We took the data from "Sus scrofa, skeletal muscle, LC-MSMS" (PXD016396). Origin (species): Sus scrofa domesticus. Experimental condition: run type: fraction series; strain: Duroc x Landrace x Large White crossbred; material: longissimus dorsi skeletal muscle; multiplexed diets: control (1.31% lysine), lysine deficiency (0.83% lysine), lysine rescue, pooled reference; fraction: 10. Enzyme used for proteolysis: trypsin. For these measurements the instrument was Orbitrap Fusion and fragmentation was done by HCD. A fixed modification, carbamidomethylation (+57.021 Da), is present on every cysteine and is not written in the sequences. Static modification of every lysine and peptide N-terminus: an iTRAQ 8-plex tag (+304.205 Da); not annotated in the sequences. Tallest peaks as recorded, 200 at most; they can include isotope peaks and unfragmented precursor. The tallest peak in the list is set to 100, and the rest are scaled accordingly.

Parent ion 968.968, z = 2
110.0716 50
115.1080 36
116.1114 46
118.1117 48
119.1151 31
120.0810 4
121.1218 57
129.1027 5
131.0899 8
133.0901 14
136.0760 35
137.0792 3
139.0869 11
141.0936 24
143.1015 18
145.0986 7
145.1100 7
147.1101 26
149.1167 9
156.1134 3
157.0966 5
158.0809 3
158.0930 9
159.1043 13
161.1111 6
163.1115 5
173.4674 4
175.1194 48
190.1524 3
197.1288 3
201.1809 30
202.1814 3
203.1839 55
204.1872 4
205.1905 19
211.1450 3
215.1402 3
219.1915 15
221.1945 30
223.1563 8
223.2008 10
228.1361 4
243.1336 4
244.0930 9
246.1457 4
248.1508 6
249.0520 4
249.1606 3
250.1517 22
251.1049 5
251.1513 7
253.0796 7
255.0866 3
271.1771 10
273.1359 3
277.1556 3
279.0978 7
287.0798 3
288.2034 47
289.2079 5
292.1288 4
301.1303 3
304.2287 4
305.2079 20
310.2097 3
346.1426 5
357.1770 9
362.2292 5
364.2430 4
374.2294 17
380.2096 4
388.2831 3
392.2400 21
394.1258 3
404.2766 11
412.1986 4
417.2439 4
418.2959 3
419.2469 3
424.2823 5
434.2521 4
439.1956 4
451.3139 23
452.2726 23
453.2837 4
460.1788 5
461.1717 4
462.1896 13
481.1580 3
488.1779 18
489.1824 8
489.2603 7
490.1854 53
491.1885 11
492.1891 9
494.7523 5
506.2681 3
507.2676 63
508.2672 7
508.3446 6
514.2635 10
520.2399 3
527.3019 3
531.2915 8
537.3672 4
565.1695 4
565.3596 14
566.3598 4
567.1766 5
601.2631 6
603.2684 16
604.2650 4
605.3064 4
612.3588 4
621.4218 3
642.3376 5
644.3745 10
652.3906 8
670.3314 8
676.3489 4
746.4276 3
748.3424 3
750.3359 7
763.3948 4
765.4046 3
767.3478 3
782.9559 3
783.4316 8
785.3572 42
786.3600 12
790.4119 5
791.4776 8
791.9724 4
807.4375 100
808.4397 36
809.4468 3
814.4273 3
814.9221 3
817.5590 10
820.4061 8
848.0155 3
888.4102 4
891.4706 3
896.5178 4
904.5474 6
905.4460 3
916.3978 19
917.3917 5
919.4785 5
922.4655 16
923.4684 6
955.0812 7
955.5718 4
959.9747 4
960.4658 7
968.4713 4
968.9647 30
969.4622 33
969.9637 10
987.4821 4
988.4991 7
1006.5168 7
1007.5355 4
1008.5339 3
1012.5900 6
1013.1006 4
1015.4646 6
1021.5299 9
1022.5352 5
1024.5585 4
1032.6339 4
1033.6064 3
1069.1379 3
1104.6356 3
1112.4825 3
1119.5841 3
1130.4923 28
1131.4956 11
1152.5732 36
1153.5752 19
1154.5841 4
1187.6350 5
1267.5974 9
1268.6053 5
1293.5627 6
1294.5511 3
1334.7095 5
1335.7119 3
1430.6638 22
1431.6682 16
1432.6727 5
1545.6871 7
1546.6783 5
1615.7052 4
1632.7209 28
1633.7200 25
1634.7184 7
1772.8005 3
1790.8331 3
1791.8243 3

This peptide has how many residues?
13 amino acid residues.

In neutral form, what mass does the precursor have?
1935.921 Da [(m/z − 1.00728) × 2].

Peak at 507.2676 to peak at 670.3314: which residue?
Subtraction gives 163.0638, which matches the residue mass of tyrosine (Y) (163.0633).

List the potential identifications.
SDYDMVDYLNELR
How sure: 0.99

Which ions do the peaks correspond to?
115.11 reporter ion | 116.11 reporter ion | 118.11 reporter ion | 119.12 reporter ion | 121.12 reporter ion | 136.08 imm. Y | 137.08 imm. Y iso1 | 158.09 y1-NH3 | 175.12 y1 | 215.14 int EL-CO | 228.14 int LN | 243.13 int EL | 244.09 int NE | 249.16 int YL-CO | 271.18 y2-NH3 | 277.16 int YL | 279.10 int DY | 288.20 y2 | 289.21 y2 iso1 | 346.14 int DMV | 357.18 int LNE | 364.24 a1 | 392.24 b1 | 394.13 int DYD | 417.24 y3 | 461.17 int DMVD | 489.26 b2-H2O | 507.27 b2 | 508.27 b2 iso1 | 514.26 y4-NH3 | 520.24 int YLNE | 531.29 y4 | 642.34 a3 | 644.37 y5 | 670.33 b3 | 767.35 b4-H2O | 785.36 b4 | 786.36 b4 iso1 | 790.41 y6-NH3 | 807.44 y6 | 808.44 y6 iso1 | 809.45 y6 iso2 | 888.41 a5 | 905.45 y7-NH3 | 916.40 b5 | 922.47 y7 | 923.47 y7 iso1 | 959.97 precursor-H2O++ | 960.47 precursor-NH3++ | 968.96 precursor++ | 969.46 precursor++ iso1 | 969.96 precursor++ iso2 | 1015.46 b6 | 1021.53 y8 | 1022.54 y8 iso1 | 1112.48 b7-H2O | 1130.49 b7 | 1131.50 b7 iso1 | 1152.57 y9 | 1153.58 y9 iso1 | 1154.58 y9 iso2 | 1267.60 y10 | 1268.61 y10 iso1 | 1293.56 b8 | 1430.66 y11 | 1431.67 y11 iso1 | 1432.67 y11 iso2 | 1545.69 y12 | 1546.68 y12 iso1 | 1632.72 b11-NH3 | 1633.72 b11-NH3 iso1 | 1634.72 b11-NH3 iso2

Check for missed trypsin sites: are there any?
There are none.

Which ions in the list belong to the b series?
b1, b2, b3, b4, b5, b6, b7 and b8.